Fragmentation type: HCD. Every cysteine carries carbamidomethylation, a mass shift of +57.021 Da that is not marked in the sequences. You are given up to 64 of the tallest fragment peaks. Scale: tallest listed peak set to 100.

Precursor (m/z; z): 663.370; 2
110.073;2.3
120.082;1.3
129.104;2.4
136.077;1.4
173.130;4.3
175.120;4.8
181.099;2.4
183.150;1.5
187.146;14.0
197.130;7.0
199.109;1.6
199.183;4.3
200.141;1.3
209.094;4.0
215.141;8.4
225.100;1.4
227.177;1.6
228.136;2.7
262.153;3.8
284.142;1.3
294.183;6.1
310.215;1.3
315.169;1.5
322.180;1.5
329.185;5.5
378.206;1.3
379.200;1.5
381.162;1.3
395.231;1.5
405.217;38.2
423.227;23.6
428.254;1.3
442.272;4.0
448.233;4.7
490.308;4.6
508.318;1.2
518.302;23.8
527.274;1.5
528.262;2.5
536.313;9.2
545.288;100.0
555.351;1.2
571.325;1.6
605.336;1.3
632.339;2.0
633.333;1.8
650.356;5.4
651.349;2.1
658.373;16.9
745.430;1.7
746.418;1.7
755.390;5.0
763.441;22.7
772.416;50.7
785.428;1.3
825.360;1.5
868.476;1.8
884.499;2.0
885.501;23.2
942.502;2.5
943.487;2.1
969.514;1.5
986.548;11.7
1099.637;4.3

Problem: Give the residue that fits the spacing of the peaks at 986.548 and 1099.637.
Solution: The residue mass of leucine or isoleucine (L/I) is 113.084, which matches the gap of 113.089.

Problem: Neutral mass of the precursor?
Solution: That works out to 1324.725 Da: (m/z − 1.00728) × 2.

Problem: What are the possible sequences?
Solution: EPLTLNIPWSR
Probability correct: 99%
Other contenders: none

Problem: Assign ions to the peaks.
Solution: 175.120 y1, 187.146 internal-LT-CO, 197.130 internal-LT-H2O, 199.109 a2, 200.141 internal-LN-CO, 209.094 b2-H2O, 215.141 internal-LT, 228.136 internal-LN, 262.153 y2, 284.142 internal-PW, 322.180 b3-H2O, 329.185 internal-TLN, 423.227 b4-H2O, 442.272 internal-LTLN, 448.233 y3, 527.274 y4-H2O, 528.262 y4-NH3, 536.313 b5-H2O, 545.288 y4, 650.356 b6-H2O, 658.373 y5, 755.390 y6-NH3, 763.441 b7-H2O, 772.416 y6, 868.476 y7-NH3, 885.501 y7, 969.514 y8-NH3, 986.548 y8, 1099.637 y9